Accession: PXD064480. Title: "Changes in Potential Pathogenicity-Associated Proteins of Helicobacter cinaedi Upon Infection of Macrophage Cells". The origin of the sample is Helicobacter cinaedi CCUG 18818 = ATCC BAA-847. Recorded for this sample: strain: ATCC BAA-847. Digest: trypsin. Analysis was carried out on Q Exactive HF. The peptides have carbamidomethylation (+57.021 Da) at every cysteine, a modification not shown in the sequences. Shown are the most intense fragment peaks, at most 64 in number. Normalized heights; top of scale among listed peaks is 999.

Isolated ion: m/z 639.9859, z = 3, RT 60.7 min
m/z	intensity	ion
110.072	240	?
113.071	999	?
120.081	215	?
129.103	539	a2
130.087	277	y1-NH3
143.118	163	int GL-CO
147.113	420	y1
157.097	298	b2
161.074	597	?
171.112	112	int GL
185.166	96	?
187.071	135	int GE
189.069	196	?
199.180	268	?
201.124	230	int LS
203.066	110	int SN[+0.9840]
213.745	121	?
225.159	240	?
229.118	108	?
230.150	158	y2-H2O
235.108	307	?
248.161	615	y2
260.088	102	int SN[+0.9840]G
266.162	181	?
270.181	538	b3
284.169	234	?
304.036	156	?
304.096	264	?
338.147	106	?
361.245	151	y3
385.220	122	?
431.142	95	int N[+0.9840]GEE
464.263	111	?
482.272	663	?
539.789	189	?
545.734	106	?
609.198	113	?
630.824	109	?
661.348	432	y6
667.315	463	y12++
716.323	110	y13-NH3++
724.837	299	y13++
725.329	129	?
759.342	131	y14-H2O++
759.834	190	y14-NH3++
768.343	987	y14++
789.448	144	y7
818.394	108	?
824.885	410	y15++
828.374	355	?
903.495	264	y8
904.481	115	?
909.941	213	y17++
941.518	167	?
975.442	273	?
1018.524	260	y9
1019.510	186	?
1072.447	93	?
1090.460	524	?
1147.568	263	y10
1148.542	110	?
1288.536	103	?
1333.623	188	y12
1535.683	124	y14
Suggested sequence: VGLLSN[+0.9840]GEEDNKGNELTK (near certain, 99%)
Mods: deamidation on N6; Theoretical neutral mass: 1916.9327 Da; Precursor error: +1.6 ppm; Source protein: Phosphate acyltransferase (plsX, A0AAI8QHS0); Protein positions: 173-190; Species: Helicobacter cinaedi; Order not shown by the fragments: G7-E8, G13-E15